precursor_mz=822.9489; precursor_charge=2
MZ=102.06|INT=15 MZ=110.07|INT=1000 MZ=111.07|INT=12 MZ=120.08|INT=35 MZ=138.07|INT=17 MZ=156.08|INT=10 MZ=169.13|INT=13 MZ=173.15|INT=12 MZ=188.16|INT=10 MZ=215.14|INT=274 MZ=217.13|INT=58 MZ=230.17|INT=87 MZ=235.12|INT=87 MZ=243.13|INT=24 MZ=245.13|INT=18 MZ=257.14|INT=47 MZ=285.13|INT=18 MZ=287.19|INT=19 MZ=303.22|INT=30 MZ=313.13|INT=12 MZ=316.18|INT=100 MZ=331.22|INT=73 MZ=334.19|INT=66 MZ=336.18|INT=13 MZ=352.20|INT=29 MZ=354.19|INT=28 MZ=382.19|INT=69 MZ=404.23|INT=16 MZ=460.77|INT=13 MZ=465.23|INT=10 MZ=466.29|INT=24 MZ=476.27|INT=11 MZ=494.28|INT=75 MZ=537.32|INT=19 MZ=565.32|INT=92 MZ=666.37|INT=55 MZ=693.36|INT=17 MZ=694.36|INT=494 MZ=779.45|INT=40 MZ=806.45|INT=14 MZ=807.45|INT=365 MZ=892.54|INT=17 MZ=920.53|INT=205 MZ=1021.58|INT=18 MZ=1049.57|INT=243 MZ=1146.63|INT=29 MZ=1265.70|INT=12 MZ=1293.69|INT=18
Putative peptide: [+229.1629]-TYAEILEPFHPV - 99%
Chemical formula: C76[13C]4H118N15[15N]O21
Precursor error: +4.3 ppm
Explained intensity: 92%
Bonds covered: 10 of 11
Protein's organism: Mus musculus
Cleavage: one end was not made by the enzyme
Order not shown by the fragments: P11-V12
What each peak is: 110.07 immonium H, 694.36 b4, 807.45 b5, 215.14 y2, 1049.57 b7, 920.53 b6, 565.32 b3, 230.17 intact tag, 235.12 internal HP, 494.28 b2, 331.22 b1, 382.19 internal PFH, 334.19 y3-H2O, 217.13 internal PF-CO, 666.37 a4, 257.14 internal FH-CO, 779.45 a5, 120.08 immonium F, 303.22 a1, 352.20 y3, 1146.63 b8, 243.13 internal EI, 466.29 a2, 537.32 a3, 245.13 internal PF, 285.13 internal FH, 1021.58 a7, 1293.69 b9, 892.54 a6, 102.06 immonium E, 1265.70 a9, 476.27 y8++

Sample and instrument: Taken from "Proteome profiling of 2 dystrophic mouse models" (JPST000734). The biological material was derived from Mus musculus. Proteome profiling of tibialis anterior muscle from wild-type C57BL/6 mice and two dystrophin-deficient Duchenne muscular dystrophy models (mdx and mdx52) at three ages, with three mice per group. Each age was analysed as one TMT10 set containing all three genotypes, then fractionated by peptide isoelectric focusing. Sample conditions: strain: C57BL/6 background; material: tibialis anterior muscle; health: mixed: healthy and Duchenne muscular dystrophy models; time: 16 weeks of age; multiplexed genotypes: wild type, mdx, mdx52 (3 mice each); fraction: IEF fraction 47. Proteolysis was carried out with trypsin. MS2 spectra: HCD, acquired on Q Exactive.